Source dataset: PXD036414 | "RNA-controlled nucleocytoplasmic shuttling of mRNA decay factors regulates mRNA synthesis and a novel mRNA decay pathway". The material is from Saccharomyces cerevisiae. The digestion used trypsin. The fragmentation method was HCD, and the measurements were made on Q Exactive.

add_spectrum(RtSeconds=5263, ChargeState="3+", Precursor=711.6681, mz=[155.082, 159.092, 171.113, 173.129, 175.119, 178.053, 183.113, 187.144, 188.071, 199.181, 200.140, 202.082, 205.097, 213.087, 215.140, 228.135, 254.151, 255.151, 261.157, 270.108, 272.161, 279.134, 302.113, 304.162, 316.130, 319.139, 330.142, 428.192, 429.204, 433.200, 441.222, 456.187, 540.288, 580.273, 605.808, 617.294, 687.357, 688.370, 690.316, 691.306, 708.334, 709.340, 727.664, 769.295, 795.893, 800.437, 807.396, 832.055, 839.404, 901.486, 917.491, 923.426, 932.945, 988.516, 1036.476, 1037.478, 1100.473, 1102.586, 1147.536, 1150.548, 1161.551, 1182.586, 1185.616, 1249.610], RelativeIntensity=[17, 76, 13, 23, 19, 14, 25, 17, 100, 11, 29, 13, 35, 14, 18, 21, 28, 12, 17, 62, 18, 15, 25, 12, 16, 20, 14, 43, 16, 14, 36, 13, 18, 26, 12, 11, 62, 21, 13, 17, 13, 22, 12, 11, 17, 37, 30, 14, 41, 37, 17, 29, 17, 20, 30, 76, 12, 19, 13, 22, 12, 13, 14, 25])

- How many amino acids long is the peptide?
  It has 19 residues.

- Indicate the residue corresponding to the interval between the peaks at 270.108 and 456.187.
  Gap 186.079: tryptophan (W), residue mass 186.079.

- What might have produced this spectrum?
  GPDWSGNAVM(+15.99)NSTIFVHER (prob. 99%)

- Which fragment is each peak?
  159.092: Imm-W, 687.357: y5, 270.108: b3, 428.192: a4, 839.404: y15^2, 800.437: y6, 901.486: y7, 441.222: y3, 923.426: y16-18^2, 1249.610: y10, 988.516: y8, 175.119: y1, 540.288: y4, 155.082: b2, 795.893: y14^2, 330.142: internal-SGNA, 456.187: b4, 304.162: y2
Further peaks fit a co-eluting peptide: GLTLNDVQFGDGGK (2+), giving 171.113: b2, 261.157: y3, 272.161: b3, 580.273: y6, 708.334: y7, 807.396: y8, 1036.476: y10